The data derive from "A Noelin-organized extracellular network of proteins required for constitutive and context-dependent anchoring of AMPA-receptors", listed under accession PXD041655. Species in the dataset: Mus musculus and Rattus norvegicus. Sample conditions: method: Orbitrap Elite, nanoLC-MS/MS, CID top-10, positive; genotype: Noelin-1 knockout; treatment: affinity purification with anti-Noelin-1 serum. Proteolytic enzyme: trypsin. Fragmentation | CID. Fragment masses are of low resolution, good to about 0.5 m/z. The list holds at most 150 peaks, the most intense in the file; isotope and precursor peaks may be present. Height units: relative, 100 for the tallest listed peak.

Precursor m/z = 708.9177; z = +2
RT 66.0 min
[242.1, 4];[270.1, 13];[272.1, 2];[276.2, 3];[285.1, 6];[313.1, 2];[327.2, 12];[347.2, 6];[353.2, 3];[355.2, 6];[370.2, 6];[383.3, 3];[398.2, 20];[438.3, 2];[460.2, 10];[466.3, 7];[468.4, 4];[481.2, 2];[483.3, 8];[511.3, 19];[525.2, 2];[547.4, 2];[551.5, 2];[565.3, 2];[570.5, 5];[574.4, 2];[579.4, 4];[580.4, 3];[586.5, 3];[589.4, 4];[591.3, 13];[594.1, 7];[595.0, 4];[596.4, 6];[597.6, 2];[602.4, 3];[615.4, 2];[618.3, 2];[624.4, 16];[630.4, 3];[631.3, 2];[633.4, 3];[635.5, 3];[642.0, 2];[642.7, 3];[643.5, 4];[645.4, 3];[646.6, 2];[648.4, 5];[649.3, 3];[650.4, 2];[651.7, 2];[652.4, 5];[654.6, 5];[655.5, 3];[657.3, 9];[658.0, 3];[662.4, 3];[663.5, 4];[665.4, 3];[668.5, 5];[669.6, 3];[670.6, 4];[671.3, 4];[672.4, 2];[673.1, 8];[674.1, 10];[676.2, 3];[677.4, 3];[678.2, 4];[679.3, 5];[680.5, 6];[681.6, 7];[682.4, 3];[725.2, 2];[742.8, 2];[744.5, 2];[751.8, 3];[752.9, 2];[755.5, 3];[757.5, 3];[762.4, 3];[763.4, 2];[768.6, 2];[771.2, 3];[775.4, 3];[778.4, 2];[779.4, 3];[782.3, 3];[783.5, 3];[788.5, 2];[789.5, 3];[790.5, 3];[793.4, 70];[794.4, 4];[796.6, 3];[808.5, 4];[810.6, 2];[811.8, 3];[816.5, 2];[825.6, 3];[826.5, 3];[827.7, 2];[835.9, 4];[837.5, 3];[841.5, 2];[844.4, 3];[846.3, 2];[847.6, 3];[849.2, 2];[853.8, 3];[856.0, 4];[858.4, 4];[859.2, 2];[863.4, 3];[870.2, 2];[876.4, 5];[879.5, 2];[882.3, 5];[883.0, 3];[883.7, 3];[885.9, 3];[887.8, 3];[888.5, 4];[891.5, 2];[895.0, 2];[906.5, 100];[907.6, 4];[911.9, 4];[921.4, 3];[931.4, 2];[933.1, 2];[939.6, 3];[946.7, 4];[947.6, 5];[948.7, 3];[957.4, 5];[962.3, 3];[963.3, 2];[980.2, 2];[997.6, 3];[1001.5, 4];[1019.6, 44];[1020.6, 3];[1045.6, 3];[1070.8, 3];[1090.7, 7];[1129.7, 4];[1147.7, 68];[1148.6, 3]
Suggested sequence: (+27.99)-LKGAILTTMLATR
Estimated confidence: 0.80
Next best: LK(+27.99)GAILTTMLATR (0.05)
Observed mass: 1415.821 Da
Explained peaks for the leading candidate: [(242.1, "a2"), (270.1, "b2"), (276.2, "y2"), (327.2, "b3"), (347.2, "y3"), (370.2, "a4"), (398.2, "b4"), (460.2, "y4"), (483.3, "a5"), (511.3, "b5"), (591.3, "y5"), (624.4, "b6"), (775.4, "y7-18"), (793.4, "y7"), (794.4, "y7 13C"), (826.5, "b8"), (888.5, "y8-18"), (906.5, "y8"), (907.6, "y8 13C"), (1001.5, "y9-18"), (1019.6, "y9"), (1020.6, "y9 13C"), (1090.7, "y10"), (1147.7, "y11"), (1148.6, "y11 13C")]